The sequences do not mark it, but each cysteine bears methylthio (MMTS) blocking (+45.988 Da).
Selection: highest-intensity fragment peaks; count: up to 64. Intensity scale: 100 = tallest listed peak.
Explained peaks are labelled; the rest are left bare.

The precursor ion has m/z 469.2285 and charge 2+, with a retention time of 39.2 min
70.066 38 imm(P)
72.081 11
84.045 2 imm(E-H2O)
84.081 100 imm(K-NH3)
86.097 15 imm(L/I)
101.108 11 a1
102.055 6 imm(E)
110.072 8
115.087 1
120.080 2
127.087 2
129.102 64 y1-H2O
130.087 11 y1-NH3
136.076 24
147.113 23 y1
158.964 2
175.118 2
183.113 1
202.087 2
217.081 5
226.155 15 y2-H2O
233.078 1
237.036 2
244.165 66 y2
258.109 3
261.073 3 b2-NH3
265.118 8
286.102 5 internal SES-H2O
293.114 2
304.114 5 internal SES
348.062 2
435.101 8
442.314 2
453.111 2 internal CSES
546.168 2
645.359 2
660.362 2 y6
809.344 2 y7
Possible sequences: {"KCSESIPK": "very strong, 98%"}
PTMs: only the fixed ones | Theoretical neutral mass: 936.4409 Da | Error: +1.7 ppm | Share of listed intensity explained: 80% | Protein match: Poly [ADP-ribose] polymerase 1 (PARP1, P09874) | Organism: Homo sapiens | Neutral mass: 936.442 Da

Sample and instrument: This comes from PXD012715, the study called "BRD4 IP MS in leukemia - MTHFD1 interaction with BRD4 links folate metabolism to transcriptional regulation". Taxon: Homo sapiens. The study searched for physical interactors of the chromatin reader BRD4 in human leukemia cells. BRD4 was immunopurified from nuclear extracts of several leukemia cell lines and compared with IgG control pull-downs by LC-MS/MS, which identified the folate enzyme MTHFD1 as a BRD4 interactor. Recorded for this sample: material: nuclear extract of leukemia cells; treatment: anti-BRD4 pull-down; extract: BRD4 immunopurification, on-bead digest. Peptides were generated by digestion with trypsin. Acquired on Q Exactive with HCD.